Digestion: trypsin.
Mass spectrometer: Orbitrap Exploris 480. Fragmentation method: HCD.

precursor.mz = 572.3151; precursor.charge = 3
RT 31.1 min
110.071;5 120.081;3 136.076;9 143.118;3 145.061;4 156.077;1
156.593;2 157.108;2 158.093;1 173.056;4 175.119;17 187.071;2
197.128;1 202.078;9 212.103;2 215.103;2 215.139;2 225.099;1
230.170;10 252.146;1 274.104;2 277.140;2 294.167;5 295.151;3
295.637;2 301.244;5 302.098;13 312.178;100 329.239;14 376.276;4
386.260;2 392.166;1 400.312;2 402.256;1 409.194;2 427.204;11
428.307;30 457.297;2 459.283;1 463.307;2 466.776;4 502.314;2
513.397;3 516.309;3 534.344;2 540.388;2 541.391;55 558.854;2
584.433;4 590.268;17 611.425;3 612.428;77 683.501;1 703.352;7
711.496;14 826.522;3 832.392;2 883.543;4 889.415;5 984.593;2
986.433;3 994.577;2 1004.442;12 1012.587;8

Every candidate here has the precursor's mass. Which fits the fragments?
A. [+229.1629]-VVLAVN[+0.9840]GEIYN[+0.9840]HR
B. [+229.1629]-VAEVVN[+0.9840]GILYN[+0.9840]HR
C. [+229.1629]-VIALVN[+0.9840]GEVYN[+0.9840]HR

[+229.1629]-VVLAVN[+0.9840]GEIYN[+0.9840]HR, candidate A.

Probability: 0.99
Interpreted peaks:
m/z 110.071: H immonium
m/z 136.076: Y immonium
m/z 145.061: int(N[+0.9840]G-CO)
m/z 156.593: y2++
m/z 157.108: y1-H2O
m/z 158.093: y1-NH3
m/z 173.056: int(N[+0.9840]G)
m/z 175.119: y1
m/z 187.071: int(GE)
m/z 215.103: int(VN[+0.9840])
m/z 230.170: whole tag
m/z 294.167: y2-H2O
m/z 295.151: y2-NH3
m/z 295.637: y4++
m/z 301.244: a1
m/z 302.098: int(N[+0.9840]GE)
m/z 312.178: y2
m/z 329.239: b1
m/z 400.312: a2
m/z 409.194: y3-H2O
m/z 427.204: y3
m/z 428.307: b2
m/z 513.397: a3
m/z 541.391: b3
m/z 584.433: a4
m/z 590.268: y4
m/z 612.428: b4
m/z 683.501: a5
m/z 703.352: y5
m/z 711.496: b5
m/z 826.522: b6
m/z 832.392: y6
m/z 883.543: b7
m/z 889.415: y7
m/z 984.593: a8
m/z 986.433: y8-H2O
m/z 994.577: b8-H2O
m/z 1004.442: y8
m/z 1012.587: b8